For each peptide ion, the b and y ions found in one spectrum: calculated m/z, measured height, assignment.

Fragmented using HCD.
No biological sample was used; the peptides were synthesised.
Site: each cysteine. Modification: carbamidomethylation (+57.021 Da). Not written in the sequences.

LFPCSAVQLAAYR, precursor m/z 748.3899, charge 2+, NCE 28
618.314 [100%] [y_11^2]
1235.620 [14%] [y_11]
978.537 [12%] [y_9]
721.399 [7%] [y_6]
691.848 [5%] [y_12^2]
820.468 [5%] [y_7]
891.505 [4%] [y_8]
1138.567 [4%] [y_10]
261.160 [3%] [b_2]
480.257 [3%] [y_4]
593.341 [3%] [y_5]
409.219 [2%] [y_3]
569.787 [2%] [y_10^2]
175.119 [1%] [y_1]
338.182 [1%] [y_2]

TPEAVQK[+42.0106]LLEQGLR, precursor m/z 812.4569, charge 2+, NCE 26
1126.658 [100%] [y_9]
828.494 [58%] [y_7]
715.410 [56%] [y_6]
998.599 [55%] [y_8]
602.326 [54%] [y_5]
761.933 [53%] [y_13^2]
399.187 [52%] [b_4]
498.256 [45%] [b_5]
1225.726 [44%] [y_10]
473.283 [34%] [y_4]
1296.763 [29%] [y_11]
328.150 [26%] [b_3]
345.224 [26%] [y_3]
796.420 [23%] [b_7]
909.504 [22%] [b_8]
199.108 [19%] [b_2]
626.314 [19%] [b_6]
1022.588 [17%] [b_9]
175.119 [16%] [y_1]
1425.806 [14%] [y_12]
1151.631 [10%] [b_10]
1279.689 [8%] [b_11]
563.833 [6%] [y_9^2]
713.407 [6%] [y_12^2]
288.203 [5%] [y_2]
613.367 [3%] [y_10^2]
1449.795 [3%] [b_13]
1336.711 [2%] [b_12]

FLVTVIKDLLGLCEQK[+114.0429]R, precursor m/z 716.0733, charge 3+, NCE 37
1004.494 [100%] [y_7]
261.160 [88%] [b_2]
834.389 [74%] [y_5]
1117.578 [37%] [y_8]
1345.689 [35%] [y_10]
545.315 [33%] [y_3]
674.358 [32%] [y_4]
417.257 [28%] [y_2]
175.119 [24%] [y_1]
1230.662 [21%] [y_9]
947.473 [19%] [y_6]
1473.784 [13%] [y_11]
737.396 [12%] [y_11^2]
943.530 [11%] [y_15^2]
360.228 [9%] [b_3]
461.276 [9%] [b_4]
916.550 [9%] [b_8]
793.938 [7%] [y_12^2]
893.996 [7%] [y_14^2]
417.698 [5%] [y_5^2]
1029.634 [5%] [b_9]

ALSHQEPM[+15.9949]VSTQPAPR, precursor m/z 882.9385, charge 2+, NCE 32
1099.556 [100%] [y_10]
666.321 [86%] [b_6]
537.278 [55%] [b_5]
747.362 [39%] [y_13^2]
440.262 [36%] [y_4]
1228.599 [36%] [y_11]
409.219 [35%] [b_4]
756.400 [28%] [y_7]
790.878 [27%] [y_14^2]
1356.658 [27%] [y_12]
272.172 [12%] [y_2]
855.468 [12%] [y_8]
669.368 [9%] [y_6]
550.282 [8%] [y_10^2]
568.320 [7%] [y_5]
1009.477 [7%] [b_9]
185.128 [5%] [b_2]
1325.615 [5%] [b_12]
1002.504 [4%] [y_9]

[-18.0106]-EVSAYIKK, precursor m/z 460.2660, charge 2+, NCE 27
355.216 [100%] [y_6^2]
551.355 [70%] [y_4]
369.177 [53%] [b_4]
275.208 [49%] [y_2]
388.292 [42%] [y_3]
709.424 [39%] [y_6]
298.140 [38%] [b_3]
147.113 [35%] [y_1]
532.240 [35%] [b_5]
622.392 [29%] [y_5]
211.108 [14%] [b_2]
311.700 [11%] [y_5^2]
404.750 [5%] [y_7^2]
645.324 [4%] [b_6]
276.181 [3%] [y_4^2]

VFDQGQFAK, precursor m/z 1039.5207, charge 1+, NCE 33
550.298 [100%] [y_5]
365.218 [86%] [y_3]
793.384 [60%] [y_7]
678.357 [59%] [y_6]
247.144 [50%] [b_2]
675.310 [43%] [b_6]
490.230 [34%] [b_4]
547.251 [34%] [b_5]
362.171 [33%] [b_3]
218.150 [32%] [y_2]
822.378 [32%] [b_7]
940.452 [32%] [y_8]
493.277 [27%] [y_4]
147.113 [18%] [y_1]
893.415 [11%] [b_8]

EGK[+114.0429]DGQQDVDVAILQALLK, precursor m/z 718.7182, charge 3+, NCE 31
869.582 [100%] [y_8]
685.461 [81%] [y_6]
798.545 [74%] [y_7]
1083.677 [49%] [y_10]
593.752 [37%] [b_10^2]
572.377 [33%] [y_5]
968.650 [24%] [y_9]
444.318 [18%] [y_4]
972.402 [18%] [b_8]
486.704 [17%] [b_8^2]
643.286 [14%] [b_11^2]
678.805 [14%] [b_12^2]
1186.497 [14%] [b_10]
260.197 [13%] [y_2]
187.144 [12%] [y_3^2]
147.113 [11%] [y_1]
729.316 [11%] [b_6]
429.209 [10%] [b_3]
857.375 [9%] [b_7]
373.281 [8%] [y_3]
1071.470 [8%] [b_9]
536.239 [7%] [b_9^2]
544.236 [7%] [b_4]
1182.746 [7%] [y_11]
399.776 [4%] [y_7^2]
891.437 [4%] [b_16^2]
1297.773 [4%] [y_12]
1356.603 [4%] [b_12]
343.234 [2%] [y_6^2]
435.295 [2%] [y_8^2]
484.829 [2%] [y_9^2]
601.258 [2%] [b_5]
735.347 [2%] [b_13^2]
855.918 [2%] [b_15^2]
1285.566 [2%] [b_11]
187.071 [1%] [b_2]
365.162 [1%] [b_6^2]

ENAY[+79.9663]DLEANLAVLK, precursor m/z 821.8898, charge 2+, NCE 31
857.509 [100%] [y_8]
728.466 [85%] [y_7]
1085.620 [78%] [y_10]
260.197 [56%] [y_2]
970.593 [46%] [y_9]
430.302 [36%] [y_4]
1328.650 [33%] [y_11]
657.429 [31%] [y_6]
244.093 [30%] [b_2]
359.265 [28%] [y_3]
147.113 [27%] [y_1]
543.386 [20%] [y_5]
1399.687 [20%] [y_12]
315.130 [19%] [b_3]
558.160 [10%] [b_4]
700.347 [6%] [y_12^2]
786.271 [5%] [b_6]

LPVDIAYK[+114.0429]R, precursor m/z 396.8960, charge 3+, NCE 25
580.320 [100%] [y_3]
425.239 [91%] [b_4]
417.257 [55%] [y_2]
651.357 [49%] [y_4]
879.468 [40%] [y_6]
175.119 [20%] [y_1]
290.664 [18%] [y_3^2]
211.144 [17%] [b_2]
609.361 [13%] [b_6]
764.441 [13%] [y_5]
326.182 [9%] [y_4^2]
382.724 [8%] [y_5^2]
978.537 [8%] [y_7]
489.772 [6%] [y_7^2]
310.213 [5%] [b_3]
440.238 [3%] [y_6^2]
209.132 [2%] [y_2^2]